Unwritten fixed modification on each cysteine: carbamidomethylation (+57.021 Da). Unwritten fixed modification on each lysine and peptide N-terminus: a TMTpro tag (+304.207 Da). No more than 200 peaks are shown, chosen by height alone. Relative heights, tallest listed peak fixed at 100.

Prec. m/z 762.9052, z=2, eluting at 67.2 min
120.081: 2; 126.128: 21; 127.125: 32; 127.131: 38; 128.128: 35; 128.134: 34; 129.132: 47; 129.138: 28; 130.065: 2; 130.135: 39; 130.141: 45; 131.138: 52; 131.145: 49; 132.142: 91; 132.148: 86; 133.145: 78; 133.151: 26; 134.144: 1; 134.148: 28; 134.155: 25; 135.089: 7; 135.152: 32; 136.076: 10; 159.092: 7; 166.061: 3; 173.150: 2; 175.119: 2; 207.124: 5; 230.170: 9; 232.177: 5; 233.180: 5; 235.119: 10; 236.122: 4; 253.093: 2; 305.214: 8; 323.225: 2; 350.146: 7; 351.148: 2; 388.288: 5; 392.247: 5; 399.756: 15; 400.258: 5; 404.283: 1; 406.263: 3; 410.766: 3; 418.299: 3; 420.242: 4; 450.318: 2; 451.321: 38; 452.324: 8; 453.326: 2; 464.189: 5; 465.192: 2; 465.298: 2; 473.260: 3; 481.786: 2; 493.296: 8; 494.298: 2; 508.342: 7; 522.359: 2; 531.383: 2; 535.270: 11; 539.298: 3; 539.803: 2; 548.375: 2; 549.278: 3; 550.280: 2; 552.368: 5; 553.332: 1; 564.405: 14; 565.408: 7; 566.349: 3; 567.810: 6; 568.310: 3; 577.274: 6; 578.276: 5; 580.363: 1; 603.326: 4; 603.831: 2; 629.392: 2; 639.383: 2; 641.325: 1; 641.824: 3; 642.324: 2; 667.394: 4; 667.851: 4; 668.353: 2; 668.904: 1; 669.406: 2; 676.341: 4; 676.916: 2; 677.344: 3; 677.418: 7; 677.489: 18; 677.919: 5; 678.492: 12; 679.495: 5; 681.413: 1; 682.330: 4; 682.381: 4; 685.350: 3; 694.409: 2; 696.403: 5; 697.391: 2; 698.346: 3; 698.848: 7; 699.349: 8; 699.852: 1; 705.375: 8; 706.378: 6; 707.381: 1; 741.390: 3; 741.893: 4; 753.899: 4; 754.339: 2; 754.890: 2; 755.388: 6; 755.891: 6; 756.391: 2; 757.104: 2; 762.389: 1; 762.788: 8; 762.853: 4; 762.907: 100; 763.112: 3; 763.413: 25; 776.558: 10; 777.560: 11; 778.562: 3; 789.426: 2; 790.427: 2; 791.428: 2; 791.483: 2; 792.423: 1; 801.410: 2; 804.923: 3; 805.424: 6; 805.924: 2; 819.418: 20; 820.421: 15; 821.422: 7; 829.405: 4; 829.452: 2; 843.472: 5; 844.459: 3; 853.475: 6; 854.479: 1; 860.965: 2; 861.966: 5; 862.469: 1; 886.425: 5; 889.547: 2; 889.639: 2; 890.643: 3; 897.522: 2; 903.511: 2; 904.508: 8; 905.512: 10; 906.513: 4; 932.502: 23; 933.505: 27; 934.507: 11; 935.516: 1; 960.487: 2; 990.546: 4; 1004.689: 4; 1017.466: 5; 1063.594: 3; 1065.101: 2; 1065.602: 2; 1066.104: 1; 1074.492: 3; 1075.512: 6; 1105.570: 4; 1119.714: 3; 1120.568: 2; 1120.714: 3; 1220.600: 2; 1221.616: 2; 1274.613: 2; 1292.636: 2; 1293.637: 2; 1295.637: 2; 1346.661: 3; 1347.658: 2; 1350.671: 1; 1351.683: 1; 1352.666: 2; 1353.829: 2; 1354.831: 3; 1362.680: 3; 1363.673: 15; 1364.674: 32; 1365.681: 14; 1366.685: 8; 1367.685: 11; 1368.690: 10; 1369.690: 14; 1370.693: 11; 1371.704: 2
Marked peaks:
120.081 immonium F
126.128 tag reporter
127.125 tag reporter
127.131 tag reporter
128.128 tag reporter
128.134 tag reporter
129.132 tag reporter
129.138 tag reporter
130.135 tag reporter
130.141 tag reporter
131.138 tag reporter
131.145 tag reporter
132.142 tag reporter
132.148 tag reporter
133.145 tag reporter
133.151 tag reporter
134.144 tag reporter
134.148 tag reporter
134.155 tag reporter
135.152 tag reporter
305.214 whole tag
392.247 a1
420.242 b1
451.321 y1
452.324 y1 iso1
453.326 y1 iso2
508.342 y2
535.270 b2
639.383 y3
682.330 b3
696.403 y4
753.899 p-18^2
762.907 p^2
763.413 p^2 iso1
801.410 a4
829.405 b4
843.472 y5
886.425 b5
990.546 y6
1017.466 b6
1074.492 b7
1105.570 y7
Sequence: DDFFGMGK
Reliability: confident
Next best: none
Monoisotopic mass: 1523.7939 Da | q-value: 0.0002 | Precursor neutral mass: 1523.796 Da | Residues the ladder does not order: none

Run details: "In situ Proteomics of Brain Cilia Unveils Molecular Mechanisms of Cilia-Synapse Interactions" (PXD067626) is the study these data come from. The biological source of the sample is Mus musculus. Recorded for this sample: extract: streptavidin-enriched biotinylated proteins; fraction: fraction 6. The digest was prepared with trypsin. Precursor fragmentation: HCD.